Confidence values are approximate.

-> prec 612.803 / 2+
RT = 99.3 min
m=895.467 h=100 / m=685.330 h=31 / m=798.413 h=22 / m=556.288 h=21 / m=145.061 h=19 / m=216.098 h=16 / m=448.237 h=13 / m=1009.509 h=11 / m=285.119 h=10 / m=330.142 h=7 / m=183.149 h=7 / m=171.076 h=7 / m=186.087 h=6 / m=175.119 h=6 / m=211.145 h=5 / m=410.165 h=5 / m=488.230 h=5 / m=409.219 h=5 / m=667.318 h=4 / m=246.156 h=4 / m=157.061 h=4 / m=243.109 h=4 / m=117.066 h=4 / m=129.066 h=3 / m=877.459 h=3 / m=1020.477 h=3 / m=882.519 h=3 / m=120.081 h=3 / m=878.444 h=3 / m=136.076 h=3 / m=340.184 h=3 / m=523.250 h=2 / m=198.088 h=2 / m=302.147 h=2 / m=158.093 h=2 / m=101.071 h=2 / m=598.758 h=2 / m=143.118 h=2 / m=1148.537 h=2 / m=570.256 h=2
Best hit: SGANPLEFYAR (0.99)
PTMs: none | Formula: C55H81N15O17 | Protein: Small ribosomal subunit protein bS18m (RSM18, P40033) | Position in protein: 85-95 | Species: Saccharomyces cerevisiae | Observed mass: 1223.591 Da | Stretches of unproven order: S1-G2
Assignments: 175.12 -> y1, 246.16 -> y2, 409.22 -> y3, 556.29 -> y4, 685.33 -> y5, 798.41 -> y6, 895.47 -> y7, 448.24 -> y7^2, 1009.51 -> y8, 145.06 -> b2, 216.10 -> b3, 330.14 -> b4, 158.09 -> y1-NH3, 667.32 -> y5-H2O, 877.46 -> y7-H2O, 878.44 -> y7-NH3, 198.09 -> b3-H2O, 410.17 -> b5-NH3, 523.25 -> b6-NH3, 117.07 -> a2, 302.15 -> a4, 101.07 -> internal-GA-CO, 129.07 -> internal-GA, 183.15 -> internal-PL-CO, 186.09 -> internal-AN, 211.15 -> internal-PL, 243.11 -> internal-GAN, 340.18 -> internal-PLE, 120.08 -> F immonium, 136.08 -> Y immonium

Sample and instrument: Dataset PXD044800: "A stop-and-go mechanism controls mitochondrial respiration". Taxonomy: Saccharomyces cerevisiae. Conditions of this sample: material: mitochondria. Enzyme used for proteolysis: trypsin. Instrument = Orbitrap Exploris 480.